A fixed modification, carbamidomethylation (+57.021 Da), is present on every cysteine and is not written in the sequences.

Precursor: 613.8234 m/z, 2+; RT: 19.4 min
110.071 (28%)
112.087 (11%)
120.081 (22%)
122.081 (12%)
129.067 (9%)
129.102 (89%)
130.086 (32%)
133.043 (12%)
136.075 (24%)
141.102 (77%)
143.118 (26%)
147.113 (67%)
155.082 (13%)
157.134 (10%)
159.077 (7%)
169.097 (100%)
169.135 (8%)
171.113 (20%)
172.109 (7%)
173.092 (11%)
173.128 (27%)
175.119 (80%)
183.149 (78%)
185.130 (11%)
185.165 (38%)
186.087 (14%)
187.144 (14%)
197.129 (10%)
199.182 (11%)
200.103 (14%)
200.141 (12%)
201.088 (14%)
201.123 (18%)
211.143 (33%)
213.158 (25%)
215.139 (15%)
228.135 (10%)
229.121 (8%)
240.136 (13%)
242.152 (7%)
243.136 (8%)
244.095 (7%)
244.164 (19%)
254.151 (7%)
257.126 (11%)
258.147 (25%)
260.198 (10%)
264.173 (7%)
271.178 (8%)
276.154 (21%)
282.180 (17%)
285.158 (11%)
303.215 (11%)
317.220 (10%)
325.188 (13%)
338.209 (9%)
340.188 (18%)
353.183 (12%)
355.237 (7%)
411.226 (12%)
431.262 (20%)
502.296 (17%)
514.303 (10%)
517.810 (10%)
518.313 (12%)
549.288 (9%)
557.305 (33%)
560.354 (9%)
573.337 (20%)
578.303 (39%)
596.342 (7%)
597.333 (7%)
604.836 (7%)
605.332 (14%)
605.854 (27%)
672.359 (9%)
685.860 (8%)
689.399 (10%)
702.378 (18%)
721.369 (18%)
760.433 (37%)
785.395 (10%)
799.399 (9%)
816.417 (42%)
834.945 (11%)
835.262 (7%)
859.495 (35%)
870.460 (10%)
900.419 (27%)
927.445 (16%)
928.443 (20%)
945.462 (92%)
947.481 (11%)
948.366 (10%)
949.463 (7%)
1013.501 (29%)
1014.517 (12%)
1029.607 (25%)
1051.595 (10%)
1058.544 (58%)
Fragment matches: 129.102 = y1-H2O; 130.086 = y1-NH3; 141.102 = a2; 147.113 = y1; 169.097 = b2; 257.126 = internal AAN; 260.198 = y2; 264.173 = b3-H2O; 282.180 = b3; 285.158 = internal NGL; 317.220 = y3; 340.188 = internal PIE; 411.226 = b4; 431.262 = y4; 502.296 = y5; 573.337 = y6; 578.303 = y11++; 702.378 = y7; 799.399 = y8-NH3; 816.417 = y8; 927.445 = y9-H2O; 928.443 = y9-NH3; 945.462 = y9; 1058.544 = y10
ID: APIENEAANGLK [very strong]
Mods: none
Molecular formula: C52H87N15O19
Error: +1.6 ppm
Bonds covered: 11 of 11

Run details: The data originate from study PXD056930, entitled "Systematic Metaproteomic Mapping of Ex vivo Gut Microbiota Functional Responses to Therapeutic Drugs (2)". Conditions of this sample: organism: human gut metagenome; material: feces (ex vivo cultured gut microbiota). Digestion protease: trypsin. How were the spectra acquired? On Orbitrap Exploris 480, using HCD.